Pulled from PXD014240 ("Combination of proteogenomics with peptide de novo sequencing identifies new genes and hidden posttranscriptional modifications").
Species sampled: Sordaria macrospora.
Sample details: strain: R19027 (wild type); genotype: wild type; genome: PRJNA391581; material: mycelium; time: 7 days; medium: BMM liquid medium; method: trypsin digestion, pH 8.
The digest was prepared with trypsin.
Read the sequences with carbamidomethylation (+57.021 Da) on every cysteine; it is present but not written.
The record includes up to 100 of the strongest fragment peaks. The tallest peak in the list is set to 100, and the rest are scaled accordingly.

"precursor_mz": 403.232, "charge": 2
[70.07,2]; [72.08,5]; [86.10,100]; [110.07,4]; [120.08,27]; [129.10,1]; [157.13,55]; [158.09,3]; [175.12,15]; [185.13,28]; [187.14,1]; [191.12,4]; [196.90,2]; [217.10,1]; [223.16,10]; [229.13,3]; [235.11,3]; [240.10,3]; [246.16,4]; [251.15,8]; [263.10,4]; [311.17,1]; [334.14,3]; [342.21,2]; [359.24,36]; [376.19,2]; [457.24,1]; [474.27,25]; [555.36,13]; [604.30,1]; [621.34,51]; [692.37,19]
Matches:
  LAFDLAR (confidence 0.99)
Modified residues: none
Theoretical neutral mass: 804.4494 Da
Intensity explained: 87%
Bonds covered: 6 of 6
Protein match: RNA polymerase II subunit B1 CTD phosphatase RPAP2 homolog (SMACR_07375, A0A8S8ZQC7)
Residues: 255-261
Protein's organism: Sordaria macrospora
Neutral mass: 804.449 Da
Fragment assignments: 86.10 [immonium L/I]; 157.13 [a2+]; 621.34 [y5+]; 359.24 [y3+]; 185.13 [b2+]; 120.08 [immonium F]; 474.27 [y4+]; 692.37 [y6+]; 175.12 [y1+]; 246.16 [y2+]; 263.10 [int FD]; 334.14 [int AFD]; 229.13 [y2-NH3+]; 158.09 [y1-NH3+]; 235.11 [int FD-CO]; 376.19 [int FDL]; 342.21 [y3-NH3+]; 604.30 [y5-NH3+]; 311.17 [y5++]; 457.24 [y4-NH3+]